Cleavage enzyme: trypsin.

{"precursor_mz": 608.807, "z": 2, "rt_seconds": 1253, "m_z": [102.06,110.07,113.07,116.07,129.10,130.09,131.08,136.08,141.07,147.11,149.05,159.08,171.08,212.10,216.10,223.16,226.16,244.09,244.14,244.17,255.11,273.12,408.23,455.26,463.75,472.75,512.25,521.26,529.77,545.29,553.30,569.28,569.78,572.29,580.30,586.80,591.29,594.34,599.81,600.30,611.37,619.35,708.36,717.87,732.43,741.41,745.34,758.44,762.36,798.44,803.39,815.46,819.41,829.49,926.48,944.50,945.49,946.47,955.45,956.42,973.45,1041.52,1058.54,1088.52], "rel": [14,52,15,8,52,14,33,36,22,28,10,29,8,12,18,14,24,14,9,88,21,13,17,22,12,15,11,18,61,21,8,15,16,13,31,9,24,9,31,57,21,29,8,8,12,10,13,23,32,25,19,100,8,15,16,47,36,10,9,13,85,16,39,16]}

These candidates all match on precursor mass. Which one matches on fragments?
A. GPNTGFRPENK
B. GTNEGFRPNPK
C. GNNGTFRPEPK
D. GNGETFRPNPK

Choose B, GTNEGFRPNPK. Compare the matched b and y ions: 2 for A, 16 for B, 4 for C and 8 for D.

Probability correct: 99%
Interpreted peaks:
m/z 147.11: y1 +K
m/z 244.17: y2 +P
m/z 455.26: y4 +PN
m/z 611.37: y5 +R
m/z 758.44: y6 +F
m/z 815.46: y7 +G
m/z 408.23: y7^2
m/z 944.50: y8 +E
m/z 472.75: y8^2
m/z 1058.54: y9 +N
m/z 529.77: y9^2
m/z 580.30: y10^2 +T
m/z 159.08: b2 +GT
m/z 273.12: b3 +N
m/z 762.36: b7
m/z 973.45: b9 +PN
m/z 129.10: y1-H2O
m/z 130.09: y1-NH3
m/z 226.16: y2-H2O
m/z 594.34: y5-NH3
m/z 741.41: y6-NH3
m/z 926.48: y8-H2O
m/z 463.75: y8-H2O^2
m/z 1041.52: y9-NH3
m/z 521.26: y9-NH3^2
m/z 141.07: b2-H2O
m/z 255.11: b3-H2O
m/z 745.34: b7-NH3
m/z 955.45: b9-H2O
m/z 956.42: b9-NH3
m/z 131.08: a2
m/z 599.81: precursor-H2O^2
m/z 600.30: precursor-NH3^2
m/z 212.10: internal PN
m/z 216.10: internal TN
m/z 244.09: internal NE
m/z 102.06: immonium E